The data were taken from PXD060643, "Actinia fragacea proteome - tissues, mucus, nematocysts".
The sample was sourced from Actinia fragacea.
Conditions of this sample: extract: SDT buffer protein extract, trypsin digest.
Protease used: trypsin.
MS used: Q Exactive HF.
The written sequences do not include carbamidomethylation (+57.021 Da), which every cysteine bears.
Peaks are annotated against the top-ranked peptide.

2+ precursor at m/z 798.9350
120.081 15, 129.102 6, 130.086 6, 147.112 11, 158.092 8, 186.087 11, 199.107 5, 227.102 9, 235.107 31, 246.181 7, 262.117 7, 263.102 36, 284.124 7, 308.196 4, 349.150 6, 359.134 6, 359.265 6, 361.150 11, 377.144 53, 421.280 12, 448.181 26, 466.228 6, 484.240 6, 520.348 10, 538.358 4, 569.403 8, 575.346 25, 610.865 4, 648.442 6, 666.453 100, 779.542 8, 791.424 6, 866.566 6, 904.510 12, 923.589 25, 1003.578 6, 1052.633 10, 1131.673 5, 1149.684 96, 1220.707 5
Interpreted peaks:
147.112 y_1
246.181 y_2
359.265 y_3
569.403 y_5
666.453 y_6
779.542 y_7
866.566 y_8
923.589 y_9
1052.633 y_10
1149.684 y_11
575.346 y_11²⁺
610.865 y_12²⁺
263.102 b_2
377.144 b_3
448.181 b_4
129.102 y_1-H2O
130.086 y_1-NH3
1131.673 y_11-H2O
359.134 b_3-H2O
235.107 a_2
349.150 a_3
158.092 int(NA-CO)
186.087 int(NA)
199.107 int(PE-CO)
227.102 int(PE)
262.117 int(FN)
284.124 int(PEG)
308.196 int(LPP)
421.280 int(LPPL)
484.240 int(PEGSL)
520.348 int(PPLLV)
120.081 imm(F)
Interpretation: DFNAPEGSLPPLLVK, probability 0.99
Monoisotopic mass: 1595.8559 Da; Explained intensity: 91%; Bond coverage: 12 of 14; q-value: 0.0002; Stretches of unproven order: D1-F2, P11-L12